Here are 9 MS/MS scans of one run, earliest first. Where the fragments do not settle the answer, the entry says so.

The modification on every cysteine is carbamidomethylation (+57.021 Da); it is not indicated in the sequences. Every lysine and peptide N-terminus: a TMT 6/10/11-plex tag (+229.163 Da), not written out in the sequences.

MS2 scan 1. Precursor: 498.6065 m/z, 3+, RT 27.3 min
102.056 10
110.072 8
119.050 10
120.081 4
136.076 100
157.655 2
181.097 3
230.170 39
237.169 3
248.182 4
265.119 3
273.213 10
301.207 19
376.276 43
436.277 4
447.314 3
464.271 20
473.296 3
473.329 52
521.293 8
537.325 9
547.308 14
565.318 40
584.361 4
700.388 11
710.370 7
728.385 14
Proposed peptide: AYTYYEPK isolated at M+1 (0.99)
Mods: only the fixed ones
Molecular formula: C66[13C]8H107N11[15N]2O19
Measured neutral mass: 1492.798 Da (M+1 peak)
Peak annotations: [(376.276, "y1+"), (473.329, "y2+"), (237.169, "y2++"), (301.207, "b1+"), (464.271, "b2+"), (565.318, "b3+"), (728.385, "b4+"), (584.361, "y3-H2O+"), (547.308, "b3-H2O+"), (710.370, "b4-H2O+"), (273.213, "a1+"), (436.277, "a2+"), (537.325, "a3+"), (700.388, "a4+"), (265.119, "internal YT"), (102.056, "immonium E"), (136.076, "immonium Y"), (230.170, "cleaved tag")]

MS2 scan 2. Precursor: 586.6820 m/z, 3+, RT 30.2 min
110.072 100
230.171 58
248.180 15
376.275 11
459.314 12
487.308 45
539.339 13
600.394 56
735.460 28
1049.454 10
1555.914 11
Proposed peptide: TGVLHVGEPVYK isolated at M+1 (0.90)
Mods: only the fixed ones
Molecular formula: C76[13C]8H135N17[15N]2O21
Measured neutral mass: 1757.024 Da (M+1 peak)
Peak annotations: [(376.275, "y1+"), (539.339, "y2+"), (735.460, "y4+"), (487.308, "b3+"), (600.394, "b4+"), (459.314, "a3+"), (110.072, "immonium H"), (230.171, "cleaved tag")]

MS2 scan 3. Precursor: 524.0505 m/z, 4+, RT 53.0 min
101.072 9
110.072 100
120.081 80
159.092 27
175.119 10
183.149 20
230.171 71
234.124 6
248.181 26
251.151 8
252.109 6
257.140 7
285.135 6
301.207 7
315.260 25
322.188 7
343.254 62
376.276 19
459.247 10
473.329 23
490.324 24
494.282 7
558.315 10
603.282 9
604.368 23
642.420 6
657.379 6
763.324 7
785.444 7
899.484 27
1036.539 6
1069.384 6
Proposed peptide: IFNQPILHNQVVHFR isolated at M+2 (0.99)
Mods: only the fixed ones
Molecular formula: C95[13C]4H152N27[15N]O22
Measured neutral mass: 2092.173 Da (M+2 peak)
Peak annotations: [(175.119, "y1+"), (322.188, "y2+"), (459.247, "y3+"), (558.315, "y4+"), (657.379, "y5+"), (785.444, "y6+"), (899.484, "y7+"), (1036.539, "y8+"), (343.254, "b1+"), (490.324, "b2+"), (604.368, "b3+"), (315.260, "a1+"), (251.151, "internal LH"), (252.109, "internal HN"), (257.140, "internal HF-CO"), (285.135, "internal HF"), (101.072, "immonium Q"), (110.072, "immonium H"), (120.081, "immonium F"), (230.171, "cleaved tag")]

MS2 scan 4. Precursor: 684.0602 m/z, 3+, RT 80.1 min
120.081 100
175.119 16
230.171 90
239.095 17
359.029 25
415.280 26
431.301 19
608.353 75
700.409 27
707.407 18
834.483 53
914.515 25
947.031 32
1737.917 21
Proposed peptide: KLEAAEDIAFQLSR isolated at M+1 (0.90)
Mods: only the fixed ones
Molecular formula: C86[13C]8H155N21[15N]2O27
Measured neutral mass: 2049.159 Da (M+1 peak)
Peak annotations: [(175.119, "y1+"), (834.483, "y7+"), (415.280, "b3++"), (608.353, "b7++"), (700.409, "b9++"), (120.081, "immonium F"), (230.171, "cleaved tag")]

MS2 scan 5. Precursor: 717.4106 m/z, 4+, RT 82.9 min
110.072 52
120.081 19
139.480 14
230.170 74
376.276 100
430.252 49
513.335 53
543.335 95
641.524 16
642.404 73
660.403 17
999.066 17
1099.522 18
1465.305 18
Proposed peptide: EALVTQNDSFVLRPPVPLFHK isolated at M+1 (0.70); else EALVTQN(+0.98)DSFVLRPPVPLFHK (0.15)
Measured neutral mass: 2865.613 Da (M+1 peak)
Peak annotations for the first candidate: [(376.276, "y1+"), (513.335, "y2+"), (660.403, "y3+"), (430.252, "b2+"), (543.335, "b3+"), (642.404, "b4+"), (110.072, "immonium H"), (120.081, "immonium F"), (230.170, "cleaved tag")]

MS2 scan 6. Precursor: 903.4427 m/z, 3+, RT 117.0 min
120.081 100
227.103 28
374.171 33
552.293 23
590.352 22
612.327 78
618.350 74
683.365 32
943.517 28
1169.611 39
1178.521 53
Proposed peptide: MTGVTDDDGGFTLPEFIAPPGWR (0.90)
Mods: only the fixed ones
Molecular formula: C120[13C]4H183N28[15N]O37S
Measured neutral mass: 2707.306 Da
Peak annotations: [(612.327, "y5+"), (683.365, "y6+"), (943.517, "y8+"), (1169.611, "y10+"), (618.350, "b4+"), (1178.521, "b10+"), (590.352, "a4+"), (227.103, "internal PE"), (374.171, "internal PEF"), (120.081, "immonium F")]

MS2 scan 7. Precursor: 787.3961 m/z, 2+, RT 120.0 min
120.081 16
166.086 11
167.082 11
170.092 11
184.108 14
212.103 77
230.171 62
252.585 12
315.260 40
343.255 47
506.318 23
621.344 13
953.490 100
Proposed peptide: IYFGQDIPNMF (0.80)
Measured neutral mass: 1572.778 Da
Peak annotations: [(166.086, "y1+"), (343.255, "b1+"), (506.318, "b2+"), (953.490, "b6+"), (315.260, "a1+"), (184.108, "internal PN-CO"), (212.103, "internal PN"), (120.081, "immonium F"), (230.171, "cleaved tag")]

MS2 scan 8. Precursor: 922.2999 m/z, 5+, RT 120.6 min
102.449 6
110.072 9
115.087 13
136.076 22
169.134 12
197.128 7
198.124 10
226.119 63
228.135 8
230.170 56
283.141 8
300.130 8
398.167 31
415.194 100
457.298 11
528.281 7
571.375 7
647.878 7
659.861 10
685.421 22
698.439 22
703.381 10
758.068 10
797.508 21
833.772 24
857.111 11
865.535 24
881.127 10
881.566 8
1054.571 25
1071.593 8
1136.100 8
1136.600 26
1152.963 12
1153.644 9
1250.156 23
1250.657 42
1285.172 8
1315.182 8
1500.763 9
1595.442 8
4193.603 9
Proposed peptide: LNALGVYGHYFRPYVGAYLDSAINNVKPVLDTVLPQGN isolated at M+1 (0.55)
Measured neutral mass: 4606.463 Da (M+1 peak)
Peak annotations: [(415.194, "y4+"), (528.281, "y5+"), (457.298, "b2+"), (698.439, "b5+"), (797.508, "b6+"), (1054.571, "b17++"), (703.381, "b17+++"), (1136.100, "b18++"), (1250.156, "b20++"), (833.772, "b20+++"), (300.130, "y3-H2O+"), (398.167, "y4-NH3+"), (169.134, "internal PV-CO"), (197.128, "internal PV"), (198.124, "internal PQ-CO"), (226.119, "internal PQ"), (228.135, "internal IN"), (283.141, "internal PQG"), (571.375, "internal NVK"), (685.421, "internal NNVK"), (110.072, "immonium H"), (136.076, "immonium Y"), (230.170, "cleaved tag"), (1136.600, "b18++ isotope"), (1250.657, "b20++ isotope")]

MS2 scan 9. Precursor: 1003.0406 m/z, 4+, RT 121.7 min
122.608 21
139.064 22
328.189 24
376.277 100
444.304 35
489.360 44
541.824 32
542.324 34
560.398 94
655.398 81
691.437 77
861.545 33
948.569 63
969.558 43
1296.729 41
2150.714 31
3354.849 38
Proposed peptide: LTPNVTNIVDIATAAYEGGADGVTATNTVSGLMALK isolated at M+2 (0.85)
Mods: only the fixed ones
Molecular formula: C169[13C]8H294N42[15N]2O58S
Measured neutral mass: 4008.133 Da (M+2 peak)
Peak annotations: [(376.277, "y1+"), (489.360, "y2+"), (560.398, "y3+"), (691.437, "y4+"), (861.545, "y6+"), (948.569, "y7+"), (444.304, "b2+"), (655.398, "b4+"), (969.558, "b7+"), (1296.729, "b10+"), (328.189, "internal IVD")]

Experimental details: Sample source (organism): Danio rerio. Zebrafish were exposed for 21 days to the aromatase inhibitor fadrozole at 0, 0.1, 1 and 10 µg/L in a fish short-term reproduction assay to link aromatase inhibition with reproductive effects. Liver and gonad proteomes of each sex were quantified by TMT-6plex, with the dose groups and replicates pooled into one multiplexed run per tissue. Tissue homogenized in urea/thiourea/CHAPS/TEAB; TCEP reduction, iodoacetamide alkylation, overnight trypsin digestion; TMT-6plex labelling and pooling; nanoLC gradient 5–95% acetonitrile, data-dependent acquisition on Q Exactive. Conditions of this sample: material: liver; time: 21 days exposure. Proteins were subjected to digestion with trypsin. Spectrometer: Q Exactive.